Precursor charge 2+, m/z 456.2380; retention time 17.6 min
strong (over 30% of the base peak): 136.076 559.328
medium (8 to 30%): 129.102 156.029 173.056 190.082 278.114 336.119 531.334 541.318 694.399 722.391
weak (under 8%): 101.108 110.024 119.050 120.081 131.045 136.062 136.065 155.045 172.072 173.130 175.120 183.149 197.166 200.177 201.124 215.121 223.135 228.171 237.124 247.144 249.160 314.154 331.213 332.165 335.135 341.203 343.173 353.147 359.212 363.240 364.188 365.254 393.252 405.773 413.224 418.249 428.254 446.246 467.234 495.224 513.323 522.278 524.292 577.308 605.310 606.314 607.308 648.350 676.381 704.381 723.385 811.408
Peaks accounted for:
  190.082 y2+
  353.147 y3+
  228.171 b2+
  359.212 b3+
  446.246 b4+
  559.328 b5+
  722.391 b6+
  172.072 y2-H2O+
  173.056 y2-NH3+
  335.135 y3-H2O+
  336.119 y3-NH3+
  341.203 b3-H2O+
  541.318 b5-H2O+
  704.381 b6-H2O+
  101.108 a1+
  200.177 a2+
  331.213 a3+
  418.249 a4+
  531.334 a5+
  694.399 a6+
  173.130 int SI-CO
  201.124 int SI
  278.114 int YN
  314.154 int MSI-H2O
  332.165 int MSI
  364.188 int SIY
  136.076 immonium Y
Rank 1: KVMSIYNG
Reliability: high, 98%
Mods: none; Monoisotopic mass: 910.4582 Da; Precursor error: +3.5 ppm; Bond coverage: 5 of 7; Cleavage: one end was not made by the enzyme

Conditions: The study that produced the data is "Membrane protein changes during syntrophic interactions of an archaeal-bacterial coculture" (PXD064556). Organisms in this study: Nitratidesulfovibrio vulgaris str. Hildenborough and Methanococcus maripaludis S2. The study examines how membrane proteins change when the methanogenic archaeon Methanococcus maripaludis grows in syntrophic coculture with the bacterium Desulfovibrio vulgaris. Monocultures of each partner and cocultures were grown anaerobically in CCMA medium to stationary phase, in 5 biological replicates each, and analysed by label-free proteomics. Sample conditions: treatment: monoculture; material: whole cells; medium: CCMA medium, anaerobic, 37 °C; time: stationary phase. The enzyme used for digestion was trypsin. The mass spectrometer used was Orbitrap Exploris 480, with HCD as the fragmentation method.